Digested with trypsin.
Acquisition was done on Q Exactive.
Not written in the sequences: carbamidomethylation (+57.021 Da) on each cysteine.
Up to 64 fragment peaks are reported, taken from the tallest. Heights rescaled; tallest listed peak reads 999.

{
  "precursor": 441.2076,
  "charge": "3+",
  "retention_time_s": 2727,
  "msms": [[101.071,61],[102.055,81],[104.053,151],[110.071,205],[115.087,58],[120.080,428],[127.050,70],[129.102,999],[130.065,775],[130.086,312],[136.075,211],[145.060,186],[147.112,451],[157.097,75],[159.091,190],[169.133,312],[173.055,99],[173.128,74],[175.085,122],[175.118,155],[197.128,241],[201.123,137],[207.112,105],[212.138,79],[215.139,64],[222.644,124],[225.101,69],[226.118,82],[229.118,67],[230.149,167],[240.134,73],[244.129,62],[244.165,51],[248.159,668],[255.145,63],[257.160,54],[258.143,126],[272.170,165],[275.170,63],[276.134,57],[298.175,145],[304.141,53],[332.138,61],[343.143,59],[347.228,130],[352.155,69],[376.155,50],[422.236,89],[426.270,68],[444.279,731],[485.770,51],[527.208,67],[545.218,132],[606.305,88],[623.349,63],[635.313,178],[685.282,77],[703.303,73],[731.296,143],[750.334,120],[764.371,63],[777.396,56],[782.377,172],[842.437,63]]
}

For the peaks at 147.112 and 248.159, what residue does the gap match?
The gap equals 101.047 and corresponds to threonine (T), which has a residue mass of 101.048.

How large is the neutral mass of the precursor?
1320.601 Da, where the mass equals 3 times (m/z − 1.00728).

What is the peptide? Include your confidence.
DGDKEWM[Oxidation]PVTK - 99%

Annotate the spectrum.
102.055 -> imm(E), 104.053 -> imm(M), 129.102 -> y1-H2O, 130.086 -> y1-NH3, 145.060 -> a2, 147.112 -> y1, 159.091 -> imm(W), 173.055 -> b2, 222.644 -> y4++, 230.149 -> y2-H2O, 248.159 -> y2, 298.175 -> int(PVT), 347.228 -> y3, 426.270 -> y4-H2O, 444.279 -> y4, 527.208 -> b5-H2O, 545.218 -> b5, 703.303 -> a6, 731.296 -> b6, 777.396 -> y6, 842.437 -> y7-CH4SO